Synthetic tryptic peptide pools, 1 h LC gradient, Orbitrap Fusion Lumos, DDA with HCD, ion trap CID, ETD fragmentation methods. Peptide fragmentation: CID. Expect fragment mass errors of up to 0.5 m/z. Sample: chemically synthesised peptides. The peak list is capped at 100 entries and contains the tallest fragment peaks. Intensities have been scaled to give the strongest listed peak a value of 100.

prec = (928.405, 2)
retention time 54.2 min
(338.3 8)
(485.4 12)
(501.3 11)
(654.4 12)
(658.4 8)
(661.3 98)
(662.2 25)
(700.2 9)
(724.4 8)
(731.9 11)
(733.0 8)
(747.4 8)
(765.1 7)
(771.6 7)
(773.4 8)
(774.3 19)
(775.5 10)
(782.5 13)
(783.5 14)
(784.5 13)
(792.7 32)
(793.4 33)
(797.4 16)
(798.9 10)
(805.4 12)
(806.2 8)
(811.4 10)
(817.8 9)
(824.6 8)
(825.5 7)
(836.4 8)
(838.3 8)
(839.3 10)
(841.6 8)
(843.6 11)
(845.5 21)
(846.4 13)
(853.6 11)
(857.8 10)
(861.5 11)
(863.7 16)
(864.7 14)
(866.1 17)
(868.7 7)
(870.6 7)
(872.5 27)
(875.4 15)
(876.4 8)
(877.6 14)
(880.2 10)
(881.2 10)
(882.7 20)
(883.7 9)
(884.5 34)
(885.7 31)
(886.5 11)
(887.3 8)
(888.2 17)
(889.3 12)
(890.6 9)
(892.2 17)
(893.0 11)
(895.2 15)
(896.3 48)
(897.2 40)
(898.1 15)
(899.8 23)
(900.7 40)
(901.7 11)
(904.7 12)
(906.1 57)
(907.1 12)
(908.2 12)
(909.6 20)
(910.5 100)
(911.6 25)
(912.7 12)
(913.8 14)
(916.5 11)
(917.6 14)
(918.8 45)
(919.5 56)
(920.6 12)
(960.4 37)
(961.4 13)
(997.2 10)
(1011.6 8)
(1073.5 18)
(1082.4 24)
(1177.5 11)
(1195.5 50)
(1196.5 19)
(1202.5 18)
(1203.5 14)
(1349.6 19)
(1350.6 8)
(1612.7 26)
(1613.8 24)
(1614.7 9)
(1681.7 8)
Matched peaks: 338.3 [y2]; 501.3 [y3]; 661.3 [y4]; 774.3 [y5]; 960.4 [y7]; 1073.5 [y8]; 1202.5 [y9]; 1349.6 [y10]; 731.9 [y11^2]; 805.4 [y12^2]; 896.3 [b7]; 1011.6 [b8]; 1082.4 [b9]; 1195.5 [b10]; 1681.7 [b13]; 1177.5 [b10-H2O]; 919.5 [p-H2O^2]; 662.2 [y4 iso1]; 775.5 [y5 iso1]; 961.4 [y7 iso1]; 1196.5 [b10 iso1]; 1203.5 [y9 iso1]; 1350.6 [y10 iso1]
Best hit: DMFIM(ox)EIDAIC(cam)YYR (very high, 98%)
Calculated monoisotopic mass: 1854.7991 Da; Share of listed intensity explained: 30%; Observed mass: 1854.795 Da; Order not fixed by the main ion series: D1-M2